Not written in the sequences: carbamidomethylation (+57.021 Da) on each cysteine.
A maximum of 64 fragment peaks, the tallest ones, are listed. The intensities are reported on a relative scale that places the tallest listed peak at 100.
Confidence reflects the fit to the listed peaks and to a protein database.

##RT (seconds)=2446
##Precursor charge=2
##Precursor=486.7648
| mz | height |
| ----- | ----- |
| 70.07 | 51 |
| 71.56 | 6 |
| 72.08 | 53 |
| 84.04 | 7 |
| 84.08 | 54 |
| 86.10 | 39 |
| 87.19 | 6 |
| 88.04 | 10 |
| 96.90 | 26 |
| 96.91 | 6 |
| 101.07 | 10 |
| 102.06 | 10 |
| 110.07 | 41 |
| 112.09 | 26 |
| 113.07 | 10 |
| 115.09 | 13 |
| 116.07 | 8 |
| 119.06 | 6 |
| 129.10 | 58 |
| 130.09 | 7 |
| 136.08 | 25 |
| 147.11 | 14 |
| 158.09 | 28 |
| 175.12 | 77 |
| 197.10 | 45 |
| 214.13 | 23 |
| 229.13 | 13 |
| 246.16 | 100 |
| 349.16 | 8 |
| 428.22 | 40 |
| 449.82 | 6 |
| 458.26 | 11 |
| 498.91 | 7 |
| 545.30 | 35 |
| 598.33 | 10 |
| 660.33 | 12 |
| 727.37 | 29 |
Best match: GRVDGLEAR - almost certain
Elemental formula: C39H69N15O14
Calculated monoisotopic mass: 971.5148 Da
Error: +0.2 ppm
Share of listed intensity explained: 61%
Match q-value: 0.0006
Measured neutral mass: 971.515 Da
Matched peaks:
- y1, 175.12
- y2, 246.16
- y5, 545.30
- y6, 660.33
- y8^2, 458.26
- b2, 214.13
- b4, 428.22
- b6, 598.33
- b7, 727.37
- y1-NH3, 158.09
- y2-NH3, 229.13
- b2-NH3, 197.10
- imm(V), 72.08
- imm(E-H2O), 84.04
- imm(L/I), 86.10
- imm(D), 88.04
- imm(E), 102.06
- imm(R-NH3), 112.09

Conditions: Experimental condition: organism: cyanobacterial consortium (Candidatus Phormidium alkaliphilum with heterotrophic bacteria); material: cell pellet; treatment: 13C-bicarbonate (2% 13C); setting: stirred photobioreactor, 16:8 h light:dark. Digestion: trypsin. Acquired on Q Exactive with HCD.